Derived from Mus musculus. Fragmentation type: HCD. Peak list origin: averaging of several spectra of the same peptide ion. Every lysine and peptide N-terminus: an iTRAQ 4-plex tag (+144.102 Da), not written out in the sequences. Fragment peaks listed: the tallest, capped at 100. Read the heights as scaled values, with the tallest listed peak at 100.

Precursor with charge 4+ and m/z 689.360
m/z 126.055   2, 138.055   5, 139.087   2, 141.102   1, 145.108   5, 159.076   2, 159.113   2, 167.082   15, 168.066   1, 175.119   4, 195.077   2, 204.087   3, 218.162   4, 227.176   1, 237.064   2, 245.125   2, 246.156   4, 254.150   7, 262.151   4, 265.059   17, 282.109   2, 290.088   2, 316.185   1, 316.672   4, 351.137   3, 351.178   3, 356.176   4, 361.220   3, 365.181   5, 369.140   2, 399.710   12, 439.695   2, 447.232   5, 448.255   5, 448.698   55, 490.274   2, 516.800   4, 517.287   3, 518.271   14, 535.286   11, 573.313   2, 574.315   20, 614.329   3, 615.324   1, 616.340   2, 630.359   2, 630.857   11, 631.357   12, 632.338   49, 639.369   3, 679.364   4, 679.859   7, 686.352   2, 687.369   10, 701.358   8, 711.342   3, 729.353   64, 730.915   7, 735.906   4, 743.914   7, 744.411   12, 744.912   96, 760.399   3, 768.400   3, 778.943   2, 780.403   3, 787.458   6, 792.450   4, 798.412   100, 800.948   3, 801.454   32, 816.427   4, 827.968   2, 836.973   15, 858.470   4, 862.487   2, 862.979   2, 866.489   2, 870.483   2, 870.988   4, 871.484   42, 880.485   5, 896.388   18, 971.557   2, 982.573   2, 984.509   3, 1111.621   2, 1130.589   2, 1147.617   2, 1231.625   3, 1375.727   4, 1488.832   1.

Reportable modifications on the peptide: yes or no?
Yes, the peptide carries phosphorylation on S17.

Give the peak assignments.
* 175.119 = y1 +R
* 262.151 = y2 +S
* 361.220 = y3 +V
* 448.255 = y4 +S
* 535.286 = y5 +S
* 632.338 = y6 +P
* 316.672 = y6^2
* 896.388 = y8 +PS(+79.97)
* 448.698 = y8^2
* 246.156 = b1 +T
* 447.232 = b3 +SN
* 518.271 = b4 +A
* 631.357 = b5 +L
* 760.399 = b6 +E
* 516.800 = b7^2 +K
* 1147.617 = b8 +D
* 574.315 = b8^2
* 630.857 = b9^2 +L
* 1375.727 = b10 +D
* 744.912 = b11^2 +L
* 801.454 = b12^2 +L
* 836.973 = b13^2 +A
* 880.485 = b14^2 +S
* 245.125 = y2-17
* 701.358 = y7-98
* 798.412 = y8-98
* 399.710 = y8-98^2
* 439.695 = y8-18^2
* 984.509 = y10-98
* 614.329 = b5-17
* 1130.589 = b8-17
* 679.364 = b10-18^2
* 679.859 = b10-17^2
* 735.906 = b11-18^2
* 792.450 = b12-18^2
* 827.968 = b13-18^2
* 871.484 = b14-18^2
* 218.162 = a1
* 490.274 = a4
* 159.076 = internal AS
* 227.176 = internal LL
* 237.064 = internal PS(+79.97)-28
* 265.059 = internal PS(+79.97)
* 616.340 = internal KDLD
* 630.359 = internal LEKD
* 145.108 = cleaved tag
* 615.324 = b5-17 isotope

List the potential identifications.
TSNALEKDLDLLASVPS(+79.97)PSSVSR
Estimated confidence: high

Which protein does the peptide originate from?
Stromal membrane-associated protein 2 (Smap2, Q7TN29), residues 203 to 225.